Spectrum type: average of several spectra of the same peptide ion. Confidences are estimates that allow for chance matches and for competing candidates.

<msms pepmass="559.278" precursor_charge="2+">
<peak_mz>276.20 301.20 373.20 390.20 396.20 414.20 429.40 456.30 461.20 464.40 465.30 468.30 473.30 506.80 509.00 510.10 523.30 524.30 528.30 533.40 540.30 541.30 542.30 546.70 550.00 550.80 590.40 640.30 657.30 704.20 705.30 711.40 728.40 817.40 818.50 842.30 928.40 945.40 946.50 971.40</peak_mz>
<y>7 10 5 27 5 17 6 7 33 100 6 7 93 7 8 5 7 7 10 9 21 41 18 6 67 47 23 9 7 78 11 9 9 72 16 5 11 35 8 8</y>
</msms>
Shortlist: {"TAQLNEANEK": "99%"}
PTMs: none | Chemical formula: C45H76N14O19 | Monoisotopic mass: 1116.5411 Da | Share of listed intensity explained: 78% | Backbone bonds with an ion: 9 of 9 | Protein match: Eukaryotic translation initiation factor 3 subunit C (nip1, O14164) | Residues: 870-879
Identified fragments: 276.20 is y2, 301.20 is b3, 373.20 is y3-17, 390.20 is y3, 396.20 is b4-18, 414.20 is b4, 461.20 is y4, 464.40 is y8-18^2, 473.30 is y8^2, 509.00 is y9^2, 528.30 is b5, 550.00 is p-18^2, 590.40 is y5, 640.30 is b6-17, 657.30 is b6, 704.20 is y6, 705.30 is y6 isotope, 711.40 is b7-17, 728.40 is b7, 817.40 is y7, 818.50 is y7 isotope, 842.30 is b8, 928.40 is y8-17, 945.40 is y8, 946.50 is y8 isotope, 971.40 is b9

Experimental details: Species of origin: Schizosaccharomyces pombe. Fragmented using CID. Fragment masses are of low resolution, good to about 0.5 m/z.